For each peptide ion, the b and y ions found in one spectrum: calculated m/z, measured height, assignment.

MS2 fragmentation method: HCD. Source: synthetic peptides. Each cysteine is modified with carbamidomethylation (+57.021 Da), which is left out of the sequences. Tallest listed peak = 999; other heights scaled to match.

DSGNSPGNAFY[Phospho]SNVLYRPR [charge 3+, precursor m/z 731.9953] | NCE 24
* 203.066 [50] b2
* 260.088 [10] b3
* 272.172 [20] y2
* 352.714 [10] y5++
* 374.131 [70] b4
* 461.163 [170] b5
* 624.300 [30] y9++
* 697.834 [70] y10++
* 704.420 [20] y5
* 733.353 [100] y11++
* 790.375 [30] y12++
* 818.885 [130] y13++
* 867.412 [999] y14++
* 910.928 [250] y15++
* 967.949 [60] y16++
* 996.460 [90] y17++

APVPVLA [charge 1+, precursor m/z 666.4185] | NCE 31
* 169.097 [190] b2
* 203.139 [200] y2
* 268.166 [170] b3
* 365.218 [120] b4
* 399.260 [999] y4
* 464.287 [130] b5
* 498.329 [40] y5
* 577.371 [100] b6

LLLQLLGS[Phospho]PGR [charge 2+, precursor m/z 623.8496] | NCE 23
* 175.119 [50] y1
* 227.175 [529] b2
* 329.193 [360] y3
* 340.259 [240] b3
* 454.223 [110] y8++
* 468.318 [370] b4
* 496.192 [230] y4
* 510.766 [689] y9++
* 553.213 [999] y5
* 567.308 [70] y10++
* 581.402 [500] b5
* 666.297 [669] y6
* 694.486 [480] b6
* 751.508 [100] b7
* 779.381 [559] y7
* 907.440 [190] y8
* 918.506 [30] b8
* 1020.524 [330] y9

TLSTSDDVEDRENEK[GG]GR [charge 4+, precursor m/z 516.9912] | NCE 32
* 175.119 [30] y1
* 215.139 [200] b2
* 232.140 [60] y2
* 302.171 [30] b3
* 474.278 [80] y3
* 501.757 [180] y7++
* 554.915 [20] y13+++
* 559.271 [360] y8++
* 588.598 [10] y14+++
* 603.321 [30] y4
* 605.278 [20] b6
* 611.941 [40] b15+++
* 623.792 [999] y9++
* 655.303 [20] y16+++
* 673.326 [410] y10++
* 717.364 [40] y5
* 720.305 [70] b7
* 730.840 [470] y11++
* 788.353 [320] y12++
* 831.869 [979] y13++
* 846.406 [20] y6
* 882.393 [90] y14++
* 925.909 [30] y15++

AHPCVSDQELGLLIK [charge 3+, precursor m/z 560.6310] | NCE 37
* 147.113 [460] y1
* 209.103 [739] b2
* 233.597 [40] b4++
* 260.197 [509] y2
* 283.131 [40] b5++
* 326.647 [70] b6++
* 373.281 [340] y3
* 384.161 [80] b7++
* 466.187 [549] b4
* 486.365 [130] y4
* 543.386 [999] y5
* 565.255 [480] b5
* 652.287 [170] b6
* 656.471 [719] y6
* 767.314 [220] b7
* 785.513 [300] y7
* 895.373 [230] b8
* 913.572 [30] y8
* 1024.415 [240] b9
* 1194.521 [40] b11

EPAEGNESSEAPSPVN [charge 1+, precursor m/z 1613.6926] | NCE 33
* 227.103 [70] b2
* 298.140 [120] b3
* 329.182 [999] y3
* 416.214 [210] y4
* 427.182 [80] b4
* 513.267 [969] y5
* 584.304 [440] y6
* 598.247 [190] b6
* 727.289 [120] b7
* 901.353 [110] b9
* 1030.396 [210] b10
* 1101.433 [120] b11